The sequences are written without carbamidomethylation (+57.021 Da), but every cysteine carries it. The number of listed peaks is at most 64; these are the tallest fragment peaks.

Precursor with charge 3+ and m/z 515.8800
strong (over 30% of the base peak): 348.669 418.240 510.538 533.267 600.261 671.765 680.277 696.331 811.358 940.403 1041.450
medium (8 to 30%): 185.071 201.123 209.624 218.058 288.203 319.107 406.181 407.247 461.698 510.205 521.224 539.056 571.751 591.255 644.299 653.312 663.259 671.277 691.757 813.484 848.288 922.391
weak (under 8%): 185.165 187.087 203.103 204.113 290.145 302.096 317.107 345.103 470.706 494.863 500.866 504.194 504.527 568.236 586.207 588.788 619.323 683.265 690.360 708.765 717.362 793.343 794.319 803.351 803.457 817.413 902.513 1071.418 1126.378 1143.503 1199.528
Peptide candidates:
- WCGTTEDYDRDK - near certain
PTMs: only the fixed ones | Theoretical neutral mass: 1544.6202 Da | Precursor mass error: -1.3 ppm | Intensity explained: 73% | Bonds covered: 9 of 11 | Organism: Homo sapiens
Peak annotations: 203.103 is int(TT), 209.624 is y3++, 218.058 is int(CG), 319.107 is int(CGT), 348.669 is y5++, 406.181 is y6++, 418.240 is y3, 461.698 is y7-H2O++, 470.706 is y7++, 510.205 is parent-NH3+++, 510.538 is parent-NH3+++ iso1, 521.224 is y8++, 533.267 is y4, 571.751 is y9++, 591.255 is y10-H2O++, 600.261 is y10++, 671.277 is y11-H2O++, 671.765 is y11-NH3++, 680.277 is y11++, 691.757 is b11-NH3++, 696.331 is y5, 793.343 is y6-H2O, 811.358 is y6, 922.391 is y7-H2O, 940.403 is y7, 1041.450 is y8, 1199.528 is y10

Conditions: The analysed material came from Homo sapiens. Sample details: material: exosomes (extracellular vesicles) from AML blasts; clinical group: acute myeloid leukemia; method: LC-MS/MS, Q Exactive. The protease here was trypsin. Fragmented by HCD.